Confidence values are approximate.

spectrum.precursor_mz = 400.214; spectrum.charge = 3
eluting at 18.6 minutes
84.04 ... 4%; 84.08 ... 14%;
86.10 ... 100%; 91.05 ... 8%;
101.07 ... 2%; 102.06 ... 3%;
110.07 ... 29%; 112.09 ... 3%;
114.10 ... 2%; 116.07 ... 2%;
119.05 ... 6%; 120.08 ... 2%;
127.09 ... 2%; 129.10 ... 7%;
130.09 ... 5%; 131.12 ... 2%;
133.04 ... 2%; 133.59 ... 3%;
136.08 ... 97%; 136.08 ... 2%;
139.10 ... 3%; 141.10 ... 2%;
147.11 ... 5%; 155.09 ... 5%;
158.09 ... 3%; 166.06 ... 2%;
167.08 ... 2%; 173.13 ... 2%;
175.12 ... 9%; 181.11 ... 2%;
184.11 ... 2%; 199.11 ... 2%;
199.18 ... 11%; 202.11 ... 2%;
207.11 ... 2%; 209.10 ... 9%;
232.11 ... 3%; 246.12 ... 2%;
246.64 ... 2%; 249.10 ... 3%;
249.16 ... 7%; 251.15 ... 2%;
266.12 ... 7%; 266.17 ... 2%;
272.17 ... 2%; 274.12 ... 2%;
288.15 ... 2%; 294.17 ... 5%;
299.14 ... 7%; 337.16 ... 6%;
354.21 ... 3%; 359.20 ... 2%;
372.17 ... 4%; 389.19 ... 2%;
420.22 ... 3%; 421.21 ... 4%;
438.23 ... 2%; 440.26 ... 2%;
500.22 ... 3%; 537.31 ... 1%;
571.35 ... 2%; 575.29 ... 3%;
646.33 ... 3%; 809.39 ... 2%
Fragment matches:
84.04,immonium Q-NH3
84.08,immonium K-NH3
86.10,immonium L/I
101.07,immonium Q
110.07,immonium H
129.10,y1-H2O
130.09,y1-NH3
136.08,immonium Y
147.11,y1
181.11,AH-CO internal
199.18,a2
209.10,AH internal
266.12,HQ internal
288.15,y4++
337.16,AHQ internal
372.17,YAH internal
420.22,y3-H2O
421.21,y3-NH3
438.23,y3
500.22,YAHQ internal
575.29,y4
646.33,y5
809.39,y6
Suggested sequence: LLYYAHQYK
Posterior probability: 80%
Alternative assignments: none in contention

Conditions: Derived from Vicugna pacos. Recorded for this sample: material: follicular fluid; time: preovulatory (7-9 mm follicles). For digestion, trypsin was used. Instrument: Q Exactive, HCD.